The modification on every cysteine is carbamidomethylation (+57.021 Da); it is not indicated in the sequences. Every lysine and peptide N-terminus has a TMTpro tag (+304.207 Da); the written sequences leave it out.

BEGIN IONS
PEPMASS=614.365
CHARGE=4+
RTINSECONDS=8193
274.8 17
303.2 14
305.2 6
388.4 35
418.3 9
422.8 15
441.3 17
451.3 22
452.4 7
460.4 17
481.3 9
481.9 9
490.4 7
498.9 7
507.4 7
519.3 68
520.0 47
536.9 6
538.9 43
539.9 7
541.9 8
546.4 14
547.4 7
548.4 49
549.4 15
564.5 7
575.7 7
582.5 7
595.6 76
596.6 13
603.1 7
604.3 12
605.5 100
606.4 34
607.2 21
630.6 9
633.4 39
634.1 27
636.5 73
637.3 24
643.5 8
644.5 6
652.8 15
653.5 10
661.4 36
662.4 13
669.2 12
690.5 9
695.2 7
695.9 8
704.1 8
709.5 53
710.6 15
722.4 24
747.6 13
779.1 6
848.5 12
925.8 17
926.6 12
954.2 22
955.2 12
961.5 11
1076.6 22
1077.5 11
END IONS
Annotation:
451.3,y_1 +K
548.4,y_2 +P
274.8,y_2++
605.5,y_3 +G
303.2,y_3++
519.3,y_4++ +K
418.3,b_1 +I
595.6,b_8++
652.8,b_9++ +N
709.5,b_10++ +L
925.8,b_11++ +K
954.2,b_12++ +G
452.4,y_1 13C
549.4,y_2 13C
606.4,y_3 13C
Best hit: ISM[Oxidation]PDVNLNLKGPK
ID confidence: very strong
Calculated monoisotopic mass: 2453.4498 Da
Intensity explained: 40%
Cleavages seen: 7 of 13
Organism: Homo sapiens
Measured neutral mass: 2453.431 Da
Residues the ladder does not order: S2-L8

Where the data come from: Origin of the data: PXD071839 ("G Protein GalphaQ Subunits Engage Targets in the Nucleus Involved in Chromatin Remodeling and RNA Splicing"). The sample is from Homo sapiens. The sample: strain: HEK293A; material: cells; extract: streptavidin pulldown of biotinylated proteins; multiplexed conditions: Galphaq(Q209L)-TurboID, Galphaq(wild type)-TurboID, TurboID-CaaX control. Proteolytic enzyme: trypsin. MS2 spectra: CID, acquired on Orbitrap Fusion. MS2 resolution: low (0.5 m/z tolerance).